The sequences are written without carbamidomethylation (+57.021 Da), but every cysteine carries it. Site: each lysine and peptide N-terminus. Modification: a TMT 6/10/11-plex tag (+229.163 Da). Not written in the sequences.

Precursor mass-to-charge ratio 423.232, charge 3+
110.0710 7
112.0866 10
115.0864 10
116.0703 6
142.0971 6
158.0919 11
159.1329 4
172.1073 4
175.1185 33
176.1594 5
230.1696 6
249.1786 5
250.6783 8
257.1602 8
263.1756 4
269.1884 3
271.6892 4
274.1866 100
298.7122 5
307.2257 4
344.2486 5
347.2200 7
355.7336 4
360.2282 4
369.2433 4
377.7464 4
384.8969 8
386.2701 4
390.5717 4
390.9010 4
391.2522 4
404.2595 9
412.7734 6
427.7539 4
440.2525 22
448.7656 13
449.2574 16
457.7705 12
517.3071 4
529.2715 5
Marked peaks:
ion	m/z
imm R-NH3	112.0866
y1-NH3	158.0919
y1	175.1185
whole tag	230.1696
y2-NH3	257.1602
b2-NH3^2	263.1756
b2^2	271.6892
y2	274.1866
b4-H3PO4^2	355.7336
b1	386.2701
precursor-H3PO4^3	390.5717
b5-H3PO4^2	391.2522
b6-H3PO4^2	448.7656
y5-H3PO4	529.2715
Possible peptides: {"RRVS(+79.97)ADVR": 0.99}
Formula: C46[13C]4H92N18[15N]O17P
Monoisotopic mass: 1266.6761 Da
Cleavages seen: 4 of 7
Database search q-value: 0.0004
Source protein: CASP8-associated protein 2 (CASP8AP2, Q9UKL3)
Protein positions: 957-964
Protein's organism: Homo sapiens
Observed mass: 1266.674 Da

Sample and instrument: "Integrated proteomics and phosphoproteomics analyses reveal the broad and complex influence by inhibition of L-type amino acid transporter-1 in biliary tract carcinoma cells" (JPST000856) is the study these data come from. Sample source (organism): Homo sapiens. Conditions of this sample: strain: KKU-213; material: biliary tract cancer cells; extract: IMAC phosphopeptide enrichment. Cleaved with trypsin. Instrument used: Q Exactive.